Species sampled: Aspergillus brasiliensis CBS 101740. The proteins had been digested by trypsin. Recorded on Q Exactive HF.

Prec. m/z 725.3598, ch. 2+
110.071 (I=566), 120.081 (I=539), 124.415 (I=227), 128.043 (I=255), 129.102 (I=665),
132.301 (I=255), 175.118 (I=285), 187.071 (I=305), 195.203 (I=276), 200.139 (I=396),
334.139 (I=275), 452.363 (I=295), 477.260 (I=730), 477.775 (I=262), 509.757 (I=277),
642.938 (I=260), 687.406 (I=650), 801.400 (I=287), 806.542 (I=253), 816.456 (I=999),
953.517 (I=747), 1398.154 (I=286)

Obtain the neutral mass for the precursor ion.
Applying (m/z − 1.00728) × 2 yields 1448.705 Da.

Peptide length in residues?
Peptide length = 12 residues.

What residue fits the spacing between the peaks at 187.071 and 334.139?
The gap comes to 147.068. The residue that fits is phenylalanine (F), residue mass 147.068.

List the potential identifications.
GEFYHEATVLQR
Estimated probability: 99%

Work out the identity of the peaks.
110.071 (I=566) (Imm-H), 120.081 (I=539) (Imm-F), 124.415 (I=227) (?), 128.043 (I=255) (?), 129.102 (I=665) (?),
132.301 (I=255) (?), 175.118 (I=285) (y1), 187.071 (I=305) (b2), 195.203 (I=276) (?), 200.139 (I=396) (?),
334.139 (I=275) (b3), 452.363 (I=295) (?), 477.260 (I=730) (y8++), 477.775 (I=262) (?), 509.757 (I=277) (?),
642.938 (I=260) (?), 687.406 (I=650) (?), 801.400 (I=287) (?), 806.542 (I=253) (?), 816.456 (I=999) (y7),
953.517 (I=747) (y8), 1398.154 (I=286) (?)

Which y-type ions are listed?
y1, y7 and y8.

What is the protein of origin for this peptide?
NADH dehydrogenase [ubiquinone] flavoprotein 1, mitochondrial (ASPBRDRAFT_43883, A0A1L9UHB0), residues 174 to 185.

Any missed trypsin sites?
No site was missed.